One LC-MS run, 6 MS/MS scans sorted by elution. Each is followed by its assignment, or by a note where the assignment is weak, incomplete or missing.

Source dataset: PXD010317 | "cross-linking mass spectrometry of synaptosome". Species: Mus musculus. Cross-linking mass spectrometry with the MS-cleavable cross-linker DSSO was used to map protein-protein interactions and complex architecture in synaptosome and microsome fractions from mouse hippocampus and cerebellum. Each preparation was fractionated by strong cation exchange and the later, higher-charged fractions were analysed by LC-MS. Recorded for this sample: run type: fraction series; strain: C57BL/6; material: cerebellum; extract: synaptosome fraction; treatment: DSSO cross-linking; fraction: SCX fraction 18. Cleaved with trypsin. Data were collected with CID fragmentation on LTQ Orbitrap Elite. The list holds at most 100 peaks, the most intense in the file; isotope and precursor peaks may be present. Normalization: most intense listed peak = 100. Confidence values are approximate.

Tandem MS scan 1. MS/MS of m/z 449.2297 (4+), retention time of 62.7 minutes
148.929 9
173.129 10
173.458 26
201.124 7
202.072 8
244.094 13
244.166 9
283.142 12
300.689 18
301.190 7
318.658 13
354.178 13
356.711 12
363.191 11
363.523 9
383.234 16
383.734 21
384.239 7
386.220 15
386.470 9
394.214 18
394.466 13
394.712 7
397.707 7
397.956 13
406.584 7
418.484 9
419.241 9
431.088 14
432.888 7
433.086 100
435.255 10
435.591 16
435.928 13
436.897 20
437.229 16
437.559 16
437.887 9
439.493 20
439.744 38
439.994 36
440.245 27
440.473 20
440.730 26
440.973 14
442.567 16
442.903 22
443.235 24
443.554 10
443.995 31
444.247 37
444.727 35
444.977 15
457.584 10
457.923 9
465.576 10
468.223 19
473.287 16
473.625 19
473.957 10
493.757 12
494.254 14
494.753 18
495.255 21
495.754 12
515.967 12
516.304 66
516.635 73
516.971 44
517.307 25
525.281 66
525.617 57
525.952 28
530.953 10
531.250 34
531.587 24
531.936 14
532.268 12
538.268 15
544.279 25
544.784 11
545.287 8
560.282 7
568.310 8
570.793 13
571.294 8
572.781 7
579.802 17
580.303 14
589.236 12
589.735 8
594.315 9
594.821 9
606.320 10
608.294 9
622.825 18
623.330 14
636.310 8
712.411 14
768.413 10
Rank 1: no confident match

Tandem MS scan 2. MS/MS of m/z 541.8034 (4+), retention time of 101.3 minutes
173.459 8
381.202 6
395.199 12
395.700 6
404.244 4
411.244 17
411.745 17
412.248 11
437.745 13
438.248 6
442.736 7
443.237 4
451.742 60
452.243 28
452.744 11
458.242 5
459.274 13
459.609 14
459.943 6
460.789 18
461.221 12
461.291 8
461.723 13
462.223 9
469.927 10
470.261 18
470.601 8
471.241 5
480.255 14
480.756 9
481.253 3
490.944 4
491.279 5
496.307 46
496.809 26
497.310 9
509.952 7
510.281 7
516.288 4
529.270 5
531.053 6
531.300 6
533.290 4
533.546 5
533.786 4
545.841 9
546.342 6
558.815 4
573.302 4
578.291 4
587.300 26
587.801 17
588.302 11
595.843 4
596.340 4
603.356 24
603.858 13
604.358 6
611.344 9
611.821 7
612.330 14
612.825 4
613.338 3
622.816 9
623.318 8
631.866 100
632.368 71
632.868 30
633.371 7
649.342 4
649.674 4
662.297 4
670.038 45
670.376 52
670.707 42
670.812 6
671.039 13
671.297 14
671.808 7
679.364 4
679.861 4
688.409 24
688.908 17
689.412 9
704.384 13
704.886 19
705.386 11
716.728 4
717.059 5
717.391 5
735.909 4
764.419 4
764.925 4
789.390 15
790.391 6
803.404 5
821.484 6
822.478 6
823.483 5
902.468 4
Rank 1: GVDRTPYLGDVAIVVHPGKK[+43.0058]
Match confidence: highly likely
Peak annotations: 404.244 is y7²⁺, 460.789 is y8²⁺, 496.307 is y9²⁺, 545.841 is y10²⁺, 603.356 is y11²⁺, 631.866 is y12²⁺, 688.409 is y13²⁺, 459.274 is y13³⁺, 670.038 is y18³⁺, 529.270 is b5, 789.390 is b7, 395.199 is b7²⁺, 902.468 is b8, 451.742 is b8²⁺, 480.255 is b9²⁺, 587.300 is b11²⁺, 622.816 is b12²⁺, 679.364 is b13²⁺, 442.736 is b8-H2O²⁺, 471.241 is b9-H2O²⁺, 578.291 is b11-H2O²⁺, 395.700 is b7²⁺ M+1, 443.237 is b8-H2O²⁺ M+1, 452.243 is b8²⁺ M+1, 452.744 is b8²⁺ M+2, 459.609 is y13³⁺ M+1, 459.943 is y13³⁺ M+2, 461.291 is y8²⁺ M+1, 480.756 is b9²⁺ M+1, 481.253 is b9²⁺ M+2, 496.809 is y9²⁺ M+1, 497.310 is y9²⁺ M+2, 546.342 is y10²⁺ M+1, 587.801 is b11²⁺ M+1, 588.302 is b11²⁺ M+2, 603.858 is y11²⁺ M+1, 604.358 is y11²⁺ M+2, 623.318 is b12²⁺ M+1, 632.368 is y12²⁺ M+1, 632.868 is y12²⁺ M+2, 633.371 is y12²⁺ M+3, 670.376 is y18³⁺ M+1, 670.707 is y18³⁺ M+2, 671.039 is y18³⁺ M+3, 679.861 is b13²⁺ M+1, 688.908 is y13²⁺ M+1, 689.412 is y13²⁺ M+2, 790.391 is b7 M+1

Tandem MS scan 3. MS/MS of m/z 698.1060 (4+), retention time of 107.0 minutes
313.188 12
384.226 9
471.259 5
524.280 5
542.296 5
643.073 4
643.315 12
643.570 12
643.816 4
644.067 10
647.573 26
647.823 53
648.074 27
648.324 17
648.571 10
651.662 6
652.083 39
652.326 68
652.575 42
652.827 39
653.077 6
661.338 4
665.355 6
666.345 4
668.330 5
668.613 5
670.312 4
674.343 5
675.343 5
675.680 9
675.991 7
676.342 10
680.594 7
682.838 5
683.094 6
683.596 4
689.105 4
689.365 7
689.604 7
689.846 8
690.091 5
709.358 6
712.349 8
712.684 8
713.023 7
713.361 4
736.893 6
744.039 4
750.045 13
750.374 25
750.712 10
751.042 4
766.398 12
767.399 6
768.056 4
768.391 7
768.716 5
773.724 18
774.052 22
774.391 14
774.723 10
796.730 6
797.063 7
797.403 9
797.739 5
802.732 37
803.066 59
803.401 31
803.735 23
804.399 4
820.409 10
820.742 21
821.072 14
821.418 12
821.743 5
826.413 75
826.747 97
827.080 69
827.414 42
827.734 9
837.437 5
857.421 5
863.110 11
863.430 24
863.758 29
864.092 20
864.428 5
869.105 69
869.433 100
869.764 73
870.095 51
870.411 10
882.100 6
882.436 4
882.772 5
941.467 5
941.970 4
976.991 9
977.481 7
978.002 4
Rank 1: ALQASALN[+0.9840]AWRGQRDNAGAATEEFIK
Match confidence: more likely than not
Alternatives: ALQASALNAWRGQRDN[+0.9840]AGAATEEFIK (less likely)
The fragments leave the site open.
Peak annotations for the first candidate: 665.355 is y5, 766.398 is y6, 837.437 is y7, 712.349 is y19³⁺, 750.045 is y20³⁺, 773.724 is y21³⁺, 802.732 is y22³⁺, 826.413 is y23³⁺, 869.105 is y24³⁺, 313.188 is b3, 384.226 is b4, 471.259 is b5, 542.296 is b6, 941.467 is b18²⁺, 976.991 is b19²⁺, 651.662 is b19³⁺, 675.343 is b20³⁺, 524.280 is b6-H2O, 676.342 is b13-NH3²⁺, 675.680 is b20³⁺ M+1, 712.684 is y19³⁺ M+1, 713.023 is y19³⁺ M+2, 713.361 is y19³⁺ M+3, 750.374 is y20³⁺ M+1, 750.712 is y20³⁺ M+2, 751.042 is y20³⁺ M+3, 767.399 is y6 M+1, 774.052 is y21³⁺ M+1, 774.391 is y21³⁺ M+2, 774.723 is y21³⁺ M+3, 803.066 is y22³⁺ M+1, 803.401 is y22³⁺ M+2, 803.735 is y22³⁺ M+3, 826.747 is y23³⁺ M+1, 827.080 is y23³⁺ M+2, 827.414 is y23³⁺ M+3, 869.433 is y24³⁺ M+1, 869.764 is y24³⁺ M+2, 870.095 is y24³⁺ M+3, 941.970 is b18²⁺ M+1

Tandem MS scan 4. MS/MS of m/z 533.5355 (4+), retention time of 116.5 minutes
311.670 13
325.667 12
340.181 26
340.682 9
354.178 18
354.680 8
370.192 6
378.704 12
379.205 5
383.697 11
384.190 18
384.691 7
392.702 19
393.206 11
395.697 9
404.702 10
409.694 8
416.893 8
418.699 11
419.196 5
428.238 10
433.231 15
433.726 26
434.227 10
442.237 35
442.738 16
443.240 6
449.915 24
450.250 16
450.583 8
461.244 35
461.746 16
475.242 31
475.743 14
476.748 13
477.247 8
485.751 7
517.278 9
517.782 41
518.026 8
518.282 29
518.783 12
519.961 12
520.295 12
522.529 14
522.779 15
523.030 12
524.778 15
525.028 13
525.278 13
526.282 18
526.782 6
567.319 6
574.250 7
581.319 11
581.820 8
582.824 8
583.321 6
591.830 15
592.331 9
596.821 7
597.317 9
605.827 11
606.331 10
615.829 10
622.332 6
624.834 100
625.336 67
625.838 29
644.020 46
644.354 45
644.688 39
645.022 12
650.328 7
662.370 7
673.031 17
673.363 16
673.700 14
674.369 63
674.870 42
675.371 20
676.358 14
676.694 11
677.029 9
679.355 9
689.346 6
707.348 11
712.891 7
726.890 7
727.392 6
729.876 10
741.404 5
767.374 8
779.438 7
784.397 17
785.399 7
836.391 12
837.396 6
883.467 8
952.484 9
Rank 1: NSDRTPLVSVLLEGPPHS[+27.9949]GK
Match confidence: highly likely
Peak annotations: 650.328 is y6, 325.667 is y6²⁺, 707.348 is y7, 354.178 is y7²⁺, 836.391 is y8, 418.699 is y8²⁺, 475.242 is y9²⁺, 581.319 is y11²⁺, 624.834 is y12²⁺, 416.893 is y12³⁺, 674.369 is y13²⁺, 449.915 is y13³⁺, 779.438 is y15²⁺, 519.961 is y15³⁺, 644.020 is y18³⁺, 673.031 is y19³⁺, 784.397 is b7, 392.702 is b7²⁺, 883.467 is b8, 442.237 is b8²⁺, 485.751 is b9²⁺, 591.830 is b11²⁺, 712.891 is b13²⁺, 741.404 is b14²⁺, 409.694 is y8-H2O²⁺, 522.779 is y10-H2O²⁺, 615.829 is y12-H2O²⁺, 767.374 is b7-NH3, 383.697 is b7-H2O²⁺, 384.190 is b7-NH3²⁺, 433.231 is b8-H2O²⁺, 433.726 is b8-NH3²⁺, 952.484 is b9-H2O, 526.282 is b10-H2O²⁺, 354.680 is y7²⁺ M+1, 384.691 is b7-NH3²⁺ M+1, 393.206 is b7²⁺ M+1, 434.227 is b8-NH3²⁺ M+1, 442.738 is b8²⁺ M+1, 443.240 is b8²⁺ M+2, 450.250 is y13³⁺ M+1, 450.583 is y13³⁺ M+2, 475.743 is y9²⁺ M+1, 520.295 is y15³⁺ M+1, 526.782 is b10-H2O²⁺ M+1, 581.820 is y11²⁺ M+1, 592.331 is b11²⁺ M+1, 625.336 is y12²⁺ M+1, 625.838 is y12²⁺ M+2, 644.354 is y18³⁺ M+1, 644.688 is y18³⁺ M+2, 645.022 is y18³⁺ M+3, 673.363 is y19³⁺ M+1, 673.700 is y19³⁺ M+2, 674.870 is y13²⁺ M+1, 675.371 is y13²⁺ M+2, 785.399 is b7 M+1, 837.396 is y8 M+1

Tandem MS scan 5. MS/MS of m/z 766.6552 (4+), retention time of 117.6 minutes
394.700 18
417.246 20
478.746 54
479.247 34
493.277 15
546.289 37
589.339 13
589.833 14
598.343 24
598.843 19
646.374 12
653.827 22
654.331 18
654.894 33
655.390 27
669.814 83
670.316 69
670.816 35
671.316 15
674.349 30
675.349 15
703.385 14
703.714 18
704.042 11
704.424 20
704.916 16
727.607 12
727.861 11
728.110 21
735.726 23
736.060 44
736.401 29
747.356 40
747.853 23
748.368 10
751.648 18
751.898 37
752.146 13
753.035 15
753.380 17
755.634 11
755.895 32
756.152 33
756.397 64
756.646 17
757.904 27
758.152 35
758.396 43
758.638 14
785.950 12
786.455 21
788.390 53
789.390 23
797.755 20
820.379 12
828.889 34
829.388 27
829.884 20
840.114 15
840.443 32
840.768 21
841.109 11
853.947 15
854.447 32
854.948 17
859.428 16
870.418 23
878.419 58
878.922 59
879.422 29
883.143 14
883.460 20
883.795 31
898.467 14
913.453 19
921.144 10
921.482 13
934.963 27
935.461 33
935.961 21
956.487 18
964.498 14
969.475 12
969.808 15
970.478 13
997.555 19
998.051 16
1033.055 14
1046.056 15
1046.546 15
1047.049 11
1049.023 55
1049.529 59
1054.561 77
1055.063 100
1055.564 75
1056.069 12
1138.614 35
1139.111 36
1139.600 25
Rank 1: LNRPLTLSEK[+43.0058]IVYGHLDDPANQEIER
Match confidence: about even
Alternatives: [+43.0058]-LNRPLTLSEKIVYGHLDDPANQEIER (less likely)
The fragments leave the site open.
Peak annotations for the first candidate: 417.246 is y3, 546.289 is y4, 674.349 is y5, 788.390 is y6, 394.700 is y6²⁺, 859.428 is y7, 956.487 is y8, 478.746 is y8²⁺, 747.356 is y13²⁺, 828.889 is y14²⁺, 878.419 is y15²⁺, 934.963 is y16²⁺, 598.343 is b10²⁺, 654.894 is b11²⁺, 704.424 is b12²⁺, 785.950 is b13²⁺, 1054.561 is b18²⁺, 703.385 is b18³⁺, 735.726 is b19³⁺, 1138.614 is b20²⁺, 840.114 is b22³⁺, 820.379 is y14-NH3²⁺, 589.339 is b10-H2O²⁺, 589.833 is b10-NH3²⁺, 646.374 is b11-NH3²⁺, 1046.056 is b18-NH3²⁺, 479.247 is y8²⁺ M+1, 598.843 is b10²⁺ M+1, 655.390 is b11²⁺ M+1, 675.349 is y5 M+1, 703.714 is b18³⁺ M+1, 704.042 is b18³⁺ M+2, 736.060 is b19³⁺ M+1, 736.401 is b19³⁺ M+2, 747.853 is y13²⁺ M+1, 786.455 is b13²⁺ M+1, 789.390 is y6 M+1, 829.388 is y14²⁺ M+1, 829.884 is y14²⁺ M+2, 840.443 is b22³⁺ M+1, 878.922 is y15²⁺ M+1, 879.422 is y15²⁺ M+2, 935.461 is y16²⁺ M+1, 935.961 is y16²⁺ M+2, 1055.063 is b18²⁺ M+1, 1055.564 is b18²⁺ M+2, 1056.069 is b18²⁺ M+3, 1139.111 is b20²⁺ M+1

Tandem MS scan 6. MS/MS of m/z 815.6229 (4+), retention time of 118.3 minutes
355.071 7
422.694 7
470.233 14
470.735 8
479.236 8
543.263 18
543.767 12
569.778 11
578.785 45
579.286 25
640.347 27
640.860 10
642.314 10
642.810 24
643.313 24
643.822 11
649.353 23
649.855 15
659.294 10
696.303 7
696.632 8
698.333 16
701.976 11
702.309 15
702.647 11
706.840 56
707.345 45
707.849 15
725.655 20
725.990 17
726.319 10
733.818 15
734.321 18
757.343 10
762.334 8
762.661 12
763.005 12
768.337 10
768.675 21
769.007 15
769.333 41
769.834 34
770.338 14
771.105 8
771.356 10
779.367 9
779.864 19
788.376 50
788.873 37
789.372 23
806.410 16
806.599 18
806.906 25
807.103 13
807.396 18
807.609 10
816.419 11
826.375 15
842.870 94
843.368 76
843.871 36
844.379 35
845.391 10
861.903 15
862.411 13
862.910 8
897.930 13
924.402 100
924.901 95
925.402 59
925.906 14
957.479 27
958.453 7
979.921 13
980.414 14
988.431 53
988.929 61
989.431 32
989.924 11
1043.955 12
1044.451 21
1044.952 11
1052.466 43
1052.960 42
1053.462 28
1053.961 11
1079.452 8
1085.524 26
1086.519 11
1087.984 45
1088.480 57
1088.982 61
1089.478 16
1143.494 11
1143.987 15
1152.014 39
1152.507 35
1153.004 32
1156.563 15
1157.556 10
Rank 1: RQDLEDSLQAQQYFADAN[+0.9840]EAESWMREK
Match confidence: more likely than not
Peak annotations: 733.818 is y12²⁺, 769.333 is y13²⁺, 842.870 is y14²⁺, 924.402 is y15²⁺, 988.431 is y16²⁺, 659.294 is y16³⁺, 1052.466 is y17²⁺, 701.976 is y17³⁺, 1087.984 is y18²⁺, 725.655 is y18³⁺, 1152.014 is y19²⁺, 768.337 is y19³⁺, 642.314 is b5, 757.343 is b6, 422.694 is b7²⁺, 957.479 is b8, 479.236 is b8²⁺, 1085.524 is b9, 543.263 is b9²⁺, 1156.563 is b10, 578.785 is b10²⁺, 642.810 is b11²⁺, 706.840 is b12²⁺, 788.376 is b13²⁺, 861.903 is b14²⁺, 979.921 is y16-NH3²⁺, 1043.955 is y17-NH3²⁺, 1079.452 is y18-NH3²⁺, 1143.494 is y19-NH3²⁺, 826.375 is b7-H2O, 470.233 is b8-H2O²⁺, 569.778 is b10-H2O²⁺, 698.333 is b12-NH3²⁺, 779.367 is b13-H2O²⁺, 779.864 is b13-NH3²⁺, 470.735 is b8-H2O²⁺ M+1, 543.767 is b9²⁺ M+1, 579.286 is b10²⁺ M+1, 643.313 is b11²⁺ M+1, 702.309 is y17³⁺ M+1, 702.647 is y17³⁺ M+2, 707.345 is b12²⁺ M+1, 707.849 is b12²⁺ M+2, 725.990 is y18³⁺ M+1, 726.319 is y18³⁺ M+2, 734.321 is y12²⁺ M+1, 768.675 is y19³⁺ M+1, 769.007 is y19³⁺ M+2, 769.834 is y13²⁺ M+1, 770.338 is y13²⁺ M+2, 788.873 is b13²⁺ M+1, 789.372 is b13²⁺ M+2, 843.368 is y14²⁺ M+1, 843.871 is y14²⁺ M+2, 844.379 is y14²⁺ M+3, 862.411 is b14²⁺ M+1, 862.910 is b14²⁺ M+2, 924.901 is y15²⁺ M+1, 925.402 is y15²⁺ M+2, 925.906 is y15²⁺ M+3, 980.414 is y16-NH3²⁺ M+1, 988.929 is y16²⁺ M+1, 989.431 is y16²⁺ M+2, 989.924 is y16²⁺ M+3, 1044.451 is y17-NH3²⁺ M+1, 1044.952 is y17-NH3²⁺ M+2, 1052.960 is y17²⁺ M+1, 1053.462 is y17²⁺ M+2, 1053.961 is y17²⁺ M+3, 1086.519 is b9 M+1, 1088.480 is y18²⁺ M+1, 1088.982 is y18²⁺ M+2, 1089.478 is y18²⁺ M+3, 1143.987 is y19-NH3²⁺ M+1, 1152.507 is y19²⁺ M+1, 1153.004 is y19²⁺ M+2